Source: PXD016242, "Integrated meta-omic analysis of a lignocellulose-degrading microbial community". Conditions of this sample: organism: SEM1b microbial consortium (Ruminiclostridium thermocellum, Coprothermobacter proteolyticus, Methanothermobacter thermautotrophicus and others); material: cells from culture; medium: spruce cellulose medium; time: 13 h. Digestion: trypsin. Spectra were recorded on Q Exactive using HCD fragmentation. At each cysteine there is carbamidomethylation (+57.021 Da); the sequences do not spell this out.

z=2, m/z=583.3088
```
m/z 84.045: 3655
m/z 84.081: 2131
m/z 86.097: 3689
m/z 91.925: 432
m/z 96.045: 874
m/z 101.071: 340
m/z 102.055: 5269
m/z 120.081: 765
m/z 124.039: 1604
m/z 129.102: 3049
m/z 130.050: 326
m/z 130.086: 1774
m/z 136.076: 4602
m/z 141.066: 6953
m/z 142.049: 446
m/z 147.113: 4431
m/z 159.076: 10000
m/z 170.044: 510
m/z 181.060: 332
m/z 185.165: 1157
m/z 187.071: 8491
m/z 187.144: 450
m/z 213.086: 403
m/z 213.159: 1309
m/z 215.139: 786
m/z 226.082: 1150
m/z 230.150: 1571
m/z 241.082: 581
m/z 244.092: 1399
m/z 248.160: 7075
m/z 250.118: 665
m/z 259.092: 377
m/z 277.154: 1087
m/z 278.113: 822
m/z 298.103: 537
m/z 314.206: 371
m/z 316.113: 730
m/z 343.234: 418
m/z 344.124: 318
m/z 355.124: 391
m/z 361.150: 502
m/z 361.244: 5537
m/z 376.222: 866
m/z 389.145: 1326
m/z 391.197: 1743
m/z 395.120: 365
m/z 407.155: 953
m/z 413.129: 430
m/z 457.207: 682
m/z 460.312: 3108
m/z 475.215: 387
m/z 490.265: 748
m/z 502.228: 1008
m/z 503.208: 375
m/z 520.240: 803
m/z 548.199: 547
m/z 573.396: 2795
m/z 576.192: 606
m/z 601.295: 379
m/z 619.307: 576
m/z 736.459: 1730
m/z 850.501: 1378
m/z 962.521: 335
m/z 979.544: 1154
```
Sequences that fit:
1. GEENYLVITK [0.99]
Modifications: none; Theoretical neutral mass: 1164.6027 Da; Matched intensity: 83%; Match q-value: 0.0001; Taxon: Acetivibrio thermocellus
Marked peaks: 147.113 -> y1, 248.160 -> y2, 361.244 -> y3, 460.312 -> y4, 573.396 -> y5, 736.459 -> y6, 850.501 -> y7, 979.544 -> y8, 187.071 -> b2, 316.113 -> b3, 129.102 -> y1-H2O, 130.086 -> y1-NH3, 230.150 -> y2-H2O, 343.234 -> y3-H2O, 962.521 -> y8-NH3, 298.103 -> b3-H2O, 413.129 -> b4-NH3, 576.192 -> b5-NH3, 159.076 -> a2, 185.165 -> internal LV-CO, 187.144 -> internal IT-CO, 213.159 -> internal LV, 215.139 -> internal IT, 226.082 -> internal EN-H2O, 241.082 -> internal EE-H2O, 244.092 -> internal EN, 250.118 -> internal NY-CO, 259.092 -> internal EE, 277.154 -> internal YL, 278.113 -> internal NY, 314.206 -> internal VIT, 376.222 -> internal YLV, 389.145 -> internal ENY-H2O, 391.197 -> internal NYL, 407.155 -> internal ENY, 490.265 -> internal NYLV, 520.240 -> internal ENYL, 84.045 -> imm. E-H2O, 84.081 -> imm. K-NH3, 86.097 -> imm. L/I, 102.055 -> imm. E, 136.076 -> imm. Y